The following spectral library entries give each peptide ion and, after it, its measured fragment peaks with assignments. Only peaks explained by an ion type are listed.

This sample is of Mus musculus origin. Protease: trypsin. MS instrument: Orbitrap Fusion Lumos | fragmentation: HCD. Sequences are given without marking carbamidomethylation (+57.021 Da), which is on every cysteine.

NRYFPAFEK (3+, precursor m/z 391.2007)
[120.08, 100] imm F
[129.10, 24] y1-18
[130.09, 9] y1-17
[136.08, 17] imm Y
[147.11, 18] y1
[247.63, 5] y4^2
[254.12, 17] b2-17
[258.14, 10] y2-18
[271.15, 34] b2
[276.15, 8] y2
[296.16, 13] y5^2
[316.16, 6] internal FPA
[406.22, 14] a3
[423.22, 12] y3
[434.21, 38] b3
[494.26, 18] y4
[581.28, 26] b4
[591.31, 21] y5
Match confidence: confident